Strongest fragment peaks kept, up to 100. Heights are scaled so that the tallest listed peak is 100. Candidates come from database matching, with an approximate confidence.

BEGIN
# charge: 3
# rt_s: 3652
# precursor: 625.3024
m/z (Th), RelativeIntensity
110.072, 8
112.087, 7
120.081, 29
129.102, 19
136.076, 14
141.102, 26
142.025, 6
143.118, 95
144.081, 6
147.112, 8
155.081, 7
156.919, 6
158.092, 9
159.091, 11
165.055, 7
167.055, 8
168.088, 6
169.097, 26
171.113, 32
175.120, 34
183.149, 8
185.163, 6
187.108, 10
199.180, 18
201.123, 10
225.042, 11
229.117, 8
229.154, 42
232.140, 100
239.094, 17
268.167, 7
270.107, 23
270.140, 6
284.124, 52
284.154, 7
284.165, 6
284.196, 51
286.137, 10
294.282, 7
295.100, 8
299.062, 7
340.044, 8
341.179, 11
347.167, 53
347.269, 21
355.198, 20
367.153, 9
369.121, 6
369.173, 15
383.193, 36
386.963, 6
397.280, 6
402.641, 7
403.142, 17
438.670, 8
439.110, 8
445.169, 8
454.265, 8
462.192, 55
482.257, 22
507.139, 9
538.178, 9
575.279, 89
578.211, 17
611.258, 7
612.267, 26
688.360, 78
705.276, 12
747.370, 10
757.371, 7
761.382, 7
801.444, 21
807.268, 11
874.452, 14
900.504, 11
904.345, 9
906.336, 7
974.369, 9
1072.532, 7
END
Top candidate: GLPADVVPGDVLLLDDGR with an iron(III) ion in place of three protons (+52.911 Da) (unlocalised), 90%
Ions assigned:
175.120	y1
232.140	y2
347.167	y3
462.192	y4
575.279	y5
688.360	y6
801.444	y7
900.504	y8
171.113	b2
268.167	b3
507.139	b5
705.276	b7
974.369	b10
158.092	y1-NH3
445.169	y4-NH3
143.118	a2
141.102	internal-PA-CO
155.081	internal-PG
169.097	internal-PA
201.123	internal-LD-CO
229.117	internal-LD
270.107	internal-PGD
369.173	internal-VPGD
482.257	internal-PGDVL
112.087	immonium R-NH3

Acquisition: Digested with trypsin. Fragmentation: HCD; instrument: Q Exactive.